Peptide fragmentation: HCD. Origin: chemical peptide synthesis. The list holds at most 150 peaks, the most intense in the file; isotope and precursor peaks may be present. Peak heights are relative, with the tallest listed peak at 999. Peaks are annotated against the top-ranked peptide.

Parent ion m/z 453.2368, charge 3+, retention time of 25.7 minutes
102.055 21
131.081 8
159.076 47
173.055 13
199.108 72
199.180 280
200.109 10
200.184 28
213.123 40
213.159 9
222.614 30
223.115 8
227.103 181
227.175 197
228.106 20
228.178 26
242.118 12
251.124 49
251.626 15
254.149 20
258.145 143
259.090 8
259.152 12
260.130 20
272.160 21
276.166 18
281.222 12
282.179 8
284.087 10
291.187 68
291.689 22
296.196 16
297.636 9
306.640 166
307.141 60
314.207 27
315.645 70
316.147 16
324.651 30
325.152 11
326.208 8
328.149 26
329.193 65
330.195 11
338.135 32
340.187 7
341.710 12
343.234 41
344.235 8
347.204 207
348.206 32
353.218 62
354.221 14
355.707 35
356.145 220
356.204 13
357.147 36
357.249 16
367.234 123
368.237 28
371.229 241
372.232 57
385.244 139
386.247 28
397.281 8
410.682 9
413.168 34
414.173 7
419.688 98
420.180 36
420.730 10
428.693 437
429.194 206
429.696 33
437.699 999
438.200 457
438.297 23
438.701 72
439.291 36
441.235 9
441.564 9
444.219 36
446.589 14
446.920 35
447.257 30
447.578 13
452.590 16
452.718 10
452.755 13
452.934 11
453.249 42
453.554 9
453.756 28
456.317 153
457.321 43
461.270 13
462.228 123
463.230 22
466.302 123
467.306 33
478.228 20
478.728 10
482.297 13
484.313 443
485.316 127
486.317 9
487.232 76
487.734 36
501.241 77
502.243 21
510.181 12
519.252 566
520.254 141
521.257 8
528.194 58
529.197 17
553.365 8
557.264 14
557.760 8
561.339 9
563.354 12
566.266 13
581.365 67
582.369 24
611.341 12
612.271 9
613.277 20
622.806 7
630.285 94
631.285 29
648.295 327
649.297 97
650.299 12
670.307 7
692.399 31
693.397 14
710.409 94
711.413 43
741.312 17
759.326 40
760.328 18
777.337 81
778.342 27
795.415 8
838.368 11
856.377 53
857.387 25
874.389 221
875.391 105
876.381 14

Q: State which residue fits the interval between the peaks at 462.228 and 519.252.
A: A difference of 57.024 is observed; it matches glycine (G), residue mass 57.021.

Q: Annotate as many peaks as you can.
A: 276.166: y2 +TR, 347.204: y3 +A, 462.228: y4 +D, 519.252: y5 +G, 260.130: y5++, 648.295: y6 +E, 324.651: y6++, 777.337: y7 +E, 874.389: y8 +P, 437.699: y8++, 487.232: y9++ +V, 566.266: y11++ +SA, 622.806: y12++ +L, 227.175: b2 +LL, 314.207: b3 +S, 385.244: b4 +A, 484.313: b5 +V, 581.365: b6 +P, 710.409: b7 +E, 329.193: y3-H2O, 444.219: y4-H2O, 222.614: y4-H2O++, 501.241: y5-H2O, 251.124: y5-H2O++, 630.285: y6-H2O, 315.645: y6-H2O++, 759.326: y7-H2O, 856.377: y8-H2O, 428.693: y8-H2O++, 478.228: y9-H2O++, 557.264: y11-H2O++, 296.196: b3-H2O, 367.234: b4-H2O, 466.302: b5-H2O, 563.354: b6-H2O, 692.399: b7-H2O, 199.180: a2, 357.249: a4, 456.317: a5, 131.081: internal SA-CO, 159.076: internal SA, 173.055: internal GD, 199.108: internal PE-CO, 227.103: internal PE, 254.149: internal LSA-H2O, 258.145: internal SAV, 259.090: internal EE, 272.160: internal LSA, 338.135: internal PEE-H2O, 356.145: internal PEE, 371.229: internal LSAV, 413.168: internal PEEG, 528.194: internal PEEGD, 102.055: imm(E), 200.109: internal PE-CO 13C, 200.184: a2 13C, 223.115: y4-H2O++ 13C, 228.106: internal PE 13C, 228.178: b2 13C, 251.626: y5-H2O++ 13C, 316.147: y6-H2O++ 13C, 325.152: y6++ 13C, 330.195: y3-H2O 13C, 348.206: y3 13C, 357.147: internal PEE 13C, 368.237: b4-H2O 13C, 372.232: internal LSAV 13C, 386.247: b4 13C, 414.173: internal PEEG 13C, 429.194: y8-H2O++ 13C, 429.696: y8-H2O++ 13C2, 438.200: y8++ 13C, 438.701: y8++ 13C2, 457.321: a5 13C, 463.230: y4 13C, 467.306: b5-H2O 13C, 478.728: y9-H2O++ 13C, 485.316: b5 13C, 486.317: b5 13C2, 487.734: y9++ 13C, 502.243: y5-H2O 13C, 520.254: y5 13C, 521.257: y5 13C2, 529.197: internal PEEGD 13C, 582.369: b6 13C, 631.285: y6-H2O 13C, 649.297: y6 13C, 650.299: y6 13C2, 693.397: b7-H2O 13C, 711.413: b7 13C, 760.328: y7-H2O 13C, 778.342: y7 13C, 857.387: y8-H2O 13C, 875.391: y8 13C

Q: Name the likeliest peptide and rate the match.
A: LLSAVPEEGDATR
Confidence: confident, 99%